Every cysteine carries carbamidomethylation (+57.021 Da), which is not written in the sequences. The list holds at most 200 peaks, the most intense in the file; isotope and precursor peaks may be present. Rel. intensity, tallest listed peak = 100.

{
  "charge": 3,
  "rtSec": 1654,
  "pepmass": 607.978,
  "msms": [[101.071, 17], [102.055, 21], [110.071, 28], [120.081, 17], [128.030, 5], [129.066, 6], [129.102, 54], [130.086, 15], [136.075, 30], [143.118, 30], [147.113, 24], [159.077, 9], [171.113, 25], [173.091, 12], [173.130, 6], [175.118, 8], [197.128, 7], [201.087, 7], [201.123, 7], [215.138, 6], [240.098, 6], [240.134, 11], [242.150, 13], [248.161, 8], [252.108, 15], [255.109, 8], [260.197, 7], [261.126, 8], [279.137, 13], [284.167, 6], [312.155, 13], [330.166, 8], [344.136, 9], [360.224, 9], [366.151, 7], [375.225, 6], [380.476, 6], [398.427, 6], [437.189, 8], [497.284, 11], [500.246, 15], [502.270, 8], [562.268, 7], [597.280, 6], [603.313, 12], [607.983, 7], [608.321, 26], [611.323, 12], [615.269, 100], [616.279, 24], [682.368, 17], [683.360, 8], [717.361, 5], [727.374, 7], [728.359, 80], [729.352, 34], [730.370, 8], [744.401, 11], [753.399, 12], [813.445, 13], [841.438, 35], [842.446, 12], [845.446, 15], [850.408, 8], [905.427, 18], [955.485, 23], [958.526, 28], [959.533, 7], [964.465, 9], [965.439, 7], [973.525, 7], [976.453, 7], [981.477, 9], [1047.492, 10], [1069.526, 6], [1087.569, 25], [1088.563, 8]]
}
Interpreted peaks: immonium H = 110.071 | y1-H2O = 129.102 | y1-NH3 = 130.086 | y1 = 147.113 | int. NH = 252.108 | b2-NH3 = 255.109 | y3 = 360.224 | int. NHN = 366.151 | int. ANHN = 437.189 | y4 = 497.284 | b4 = 500.246 | b10-NH3^2+ = 562.268 | y5 = 611.323 | b5 = 615.269 | y6 = 682.368 | b6 = 728.359 | y7 = 753.399 | a7 = 813.445 | b7 = 841.438 | b7 M+1 = 842.446 | y15-NH3^2+ = 845.446 | y8-NH3 = 850.408 | b8 = 955.485 | y9-NH3 = 964.465 | y9 = 981.477 | b9 = 1069.526
Candidate: DRIDDLLNNAANHNVK
Probability: 99%
Calculated monoisotopic mass: 1820.9129 Da; Share of listed intensity explained: 47%; Backbone bonds with an ion: 11 of 15; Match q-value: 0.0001; From protein: NAD-dependent malic enzyme (maeA, A0AAW4AIY9); Protein positions: 130-145; Observed mass: 1820.912 Da; Order taken from the database: D1-D4, N14-V15

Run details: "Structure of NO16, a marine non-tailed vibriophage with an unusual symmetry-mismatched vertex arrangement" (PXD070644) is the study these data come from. The study's record names Vibrio anguillarum and Elsinorevirus NO16. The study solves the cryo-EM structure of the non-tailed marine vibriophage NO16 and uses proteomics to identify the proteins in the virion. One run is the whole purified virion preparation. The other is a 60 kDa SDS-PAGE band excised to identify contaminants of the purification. Experimental condition: material: SDS-PAGE gel band (60 kDa) of purified phage preparation; extract: in-gel trypsin digestion. The digestion used trypsin. Note that the data were acquired on Orbitrap Exploris 240 with HCD fragmentation.